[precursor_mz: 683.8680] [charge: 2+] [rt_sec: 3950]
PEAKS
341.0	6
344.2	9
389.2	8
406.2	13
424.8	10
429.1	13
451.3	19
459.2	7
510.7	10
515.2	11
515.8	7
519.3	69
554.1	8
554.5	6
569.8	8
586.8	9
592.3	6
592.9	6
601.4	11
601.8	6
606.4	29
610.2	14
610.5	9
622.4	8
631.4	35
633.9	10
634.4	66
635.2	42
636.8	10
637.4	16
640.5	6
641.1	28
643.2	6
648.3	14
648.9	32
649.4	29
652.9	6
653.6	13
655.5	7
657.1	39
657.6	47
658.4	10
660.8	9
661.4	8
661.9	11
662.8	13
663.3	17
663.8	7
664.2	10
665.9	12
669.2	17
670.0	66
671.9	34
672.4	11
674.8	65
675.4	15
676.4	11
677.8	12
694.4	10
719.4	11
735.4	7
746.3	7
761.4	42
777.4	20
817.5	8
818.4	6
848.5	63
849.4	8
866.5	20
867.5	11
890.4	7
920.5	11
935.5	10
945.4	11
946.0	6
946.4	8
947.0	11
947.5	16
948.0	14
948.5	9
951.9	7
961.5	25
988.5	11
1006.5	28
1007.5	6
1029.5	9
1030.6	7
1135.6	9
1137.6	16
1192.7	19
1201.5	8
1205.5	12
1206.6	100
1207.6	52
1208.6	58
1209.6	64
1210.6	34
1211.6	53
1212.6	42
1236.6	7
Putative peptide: (tmtpro)-TAELESAWR
How sure: 99%
Also possible: none found
Formula: C54[13C]7H96N14[15N]2O19; Theoretical neutral mass: 1365.7213 Da; Intensity explained: 23%; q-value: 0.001; Measured neutral mass: 1365.721 Da
Marked peaks: 344.2 = y2-17; 406.2 = b1; 459.2 = b2-18; 519.3 = y4; 606.4 = b3; 648.3 = y5; 674.8 = precursor-18(2+); 719.4 = b4; 761.4 = y6; 848.5 = b5; 849.4 = b5 iso1; 890.4 = y7; 935.5 = b6; 961.5 = y8; 988.5 = b7-18; 1006.5 = b7; 1007.5 = b7 iso1; 1192.7 = b8

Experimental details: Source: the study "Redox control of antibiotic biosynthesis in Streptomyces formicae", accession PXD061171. The analysed material came from Streptomyces formicae. Proteolysis was carried out with trypsin. Run on Orbitrap Eclipse, fragmented with CID. Fragments were measured at unit resolution, so match them within 0.5 m/z.